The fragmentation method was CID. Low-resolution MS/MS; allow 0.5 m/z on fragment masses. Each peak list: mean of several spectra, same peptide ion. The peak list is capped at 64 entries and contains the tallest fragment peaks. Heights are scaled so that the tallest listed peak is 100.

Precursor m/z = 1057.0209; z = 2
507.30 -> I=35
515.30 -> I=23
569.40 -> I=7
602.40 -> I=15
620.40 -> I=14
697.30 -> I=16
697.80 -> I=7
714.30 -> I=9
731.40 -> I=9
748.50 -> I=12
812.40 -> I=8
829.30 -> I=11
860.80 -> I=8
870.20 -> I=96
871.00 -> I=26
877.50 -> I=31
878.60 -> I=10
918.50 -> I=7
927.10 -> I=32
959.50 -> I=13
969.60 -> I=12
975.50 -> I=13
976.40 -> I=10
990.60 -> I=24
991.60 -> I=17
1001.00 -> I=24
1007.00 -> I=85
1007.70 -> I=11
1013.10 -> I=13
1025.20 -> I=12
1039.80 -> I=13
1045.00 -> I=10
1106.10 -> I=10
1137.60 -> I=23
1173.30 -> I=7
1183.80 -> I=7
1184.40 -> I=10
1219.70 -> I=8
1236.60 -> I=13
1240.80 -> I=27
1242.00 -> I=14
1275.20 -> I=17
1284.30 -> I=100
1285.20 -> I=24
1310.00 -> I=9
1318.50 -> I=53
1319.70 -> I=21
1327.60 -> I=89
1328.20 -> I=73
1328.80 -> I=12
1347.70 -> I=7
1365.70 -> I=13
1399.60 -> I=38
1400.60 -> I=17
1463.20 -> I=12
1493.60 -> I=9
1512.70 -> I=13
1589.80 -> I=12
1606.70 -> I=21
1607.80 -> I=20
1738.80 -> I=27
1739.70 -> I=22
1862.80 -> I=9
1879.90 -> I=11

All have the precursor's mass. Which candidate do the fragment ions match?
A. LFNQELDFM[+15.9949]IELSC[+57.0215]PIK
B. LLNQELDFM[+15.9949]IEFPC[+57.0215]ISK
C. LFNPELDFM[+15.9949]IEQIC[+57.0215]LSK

Final answer: C, LFNPELDFM[+15.9949]IEQIC[+57.0215]LSK. Number of matched b and y ions: 7 for A, 3 for B and 21 for C.

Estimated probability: 0.99
Peak annotations: 1284.30 is y10, 870.20 is y14(2+), 1399.60 is y11, 507.30 is y4, 927.10 is y15(2+), 877.50 is y7, 1738.80 is y14, 990.60 is y8, 1285.20 is y10 iso1, 1137.60 is y9, 1739.70 is y14 iso1, 1606.70 is b13, 1607.80 is b13 iso1, 1400.60 is y11 iso1, 991.60 is y8 iso1, 697.30 is b6-NH3, 602.40 is y5-H2O, 620.40 is y5, 1365.70 is b11, 1512.70 is y12, 959.50 is b8-NH3, 1236.60 is b10, 748.50 is y6, 1589.80 is b13-NH3, 1879.90 is b15, 829.30 is b7, 878.60 is y7 iso1, 714.30 is b6, 1493.60 is b12, 731.40 is y6-NH3, 1862.80 is b15-NH3, 812.40 is b7-NH3, 860.80 is y14-H2O(2+), 1219.70 is b10-NH3, 569.40 is y9(2+), 1347.70 is b11-H2O